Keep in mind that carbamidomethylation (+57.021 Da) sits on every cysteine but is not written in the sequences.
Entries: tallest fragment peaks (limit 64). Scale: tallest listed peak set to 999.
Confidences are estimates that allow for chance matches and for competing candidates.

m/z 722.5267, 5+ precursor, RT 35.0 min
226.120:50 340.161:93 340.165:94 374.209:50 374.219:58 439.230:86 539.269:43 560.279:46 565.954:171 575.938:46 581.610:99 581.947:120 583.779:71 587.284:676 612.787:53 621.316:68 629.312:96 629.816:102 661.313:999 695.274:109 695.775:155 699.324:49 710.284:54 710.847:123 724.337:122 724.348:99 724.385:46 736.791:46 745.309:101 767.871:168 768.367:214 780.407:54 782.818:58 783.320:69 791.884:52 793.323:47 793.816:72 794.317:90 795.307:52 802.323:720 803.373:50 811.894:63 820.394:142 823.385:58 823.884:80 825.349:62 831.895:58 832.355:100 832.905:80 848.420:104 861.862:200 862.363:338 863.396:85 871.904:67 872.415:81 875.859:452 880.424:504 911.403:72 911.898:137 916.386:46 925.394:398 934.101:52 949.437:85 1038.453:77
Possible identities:
- WPYDYSNPNHDVDFVPQNVPM[Oxidation]KEGEEVLHH (90%)
Molecular formula: C162H226N42O51S
Theoretical neutral mass: 3607.6103 Da
Share of listed intensity explained: 66%
Cleavages seen: 12 of 29
Order not shown by the fragments: W1-D11, V12-D13, G24-H30
Peak assignments: y11++ at 661.31, b13++ at 802.32, y15+++ at 587.28, y15++ at 880.42, b14++ at 875.86, b15++ at 925.39, y13++ isotope at 768.37, y13++ at 767.87, b11++ isotope at 695.78, y7 at 820.39, y12++ at 710.85, b11++ at 695.27, y15-CH4SO++ at 848.42, y11-CH4SO++ isotope at 629.82, y11-CH4SO++ at 629.31, internal PQN at 340.16, b6-H2O at 794.32, internal VPQN at 439.23, y8 at 949.44, y14-NH3++ isotope at 823.88, b13-NH3++ at 793.82, y15-NH3++ at 871.90, y14++ at 831.90, y14-NH3++ at 823.39, y10++ at 612.79, internal PQ at 226.12, b13-H2O++ at 793.32, b15-H2O++ at 916.39, y9++ at 539.27

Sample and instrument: The sample was taken from Flavobacterium sp. F52. Sample details: material: whole cells; medium: minimal A medium with glucose. The protein sample was treated with trypsin for digestion. Data were collected on Orbitrap Fusion.